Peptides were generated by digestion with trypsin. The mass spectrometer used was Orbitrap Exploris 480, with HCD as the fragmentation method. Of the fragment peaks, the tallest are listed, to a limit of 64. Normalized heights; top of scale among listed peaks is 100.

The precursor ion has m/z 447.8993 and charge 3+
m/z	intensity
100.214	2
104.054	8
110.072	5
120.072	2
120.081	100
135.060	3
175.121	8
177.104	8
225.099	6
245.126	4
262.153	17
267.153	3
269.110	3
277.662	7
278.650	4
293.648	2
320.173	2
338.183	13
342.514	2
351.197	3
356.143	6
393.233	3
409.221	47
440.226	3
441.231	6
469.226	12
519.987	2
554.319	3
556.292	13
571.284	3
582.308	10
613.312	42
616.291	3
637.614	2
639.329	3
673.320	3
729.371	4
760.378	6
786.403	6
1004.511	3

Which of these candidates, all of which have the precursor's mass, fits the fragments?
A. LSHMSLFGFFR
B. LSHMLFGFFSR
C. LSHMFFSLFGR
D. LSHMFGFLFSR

The answer is LSHMLFGFFSR, option B. b and y ions that find a matching peak: 5 for A, 14 for B, 6 for C and 9 for D.

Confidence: 99%
Matched peaks: 120.081 = F immonium, 409.221 = y3+, 613.312 = y5+, 262.153 = y2+, 556.292 = y4+, 338.183 = b3+, 469.226 = b4+, 582.308 = b5+, 104.054 = M immonium, 175.121 = y1+, 356.143 = SHM internal, 760.378 = y6+, 225.099 = SH internal, 441.231 = a4+, 786.403 = b7+, 110.072 = H immonium, 245.126 = y2-NH3+, 278.650 = y4++, 729.371 = b6+, 1004.511 = y8+, 554.319 = a5+, 571.284 = y9++, 269.110 = HM internal, 320.173 = b3-H2O+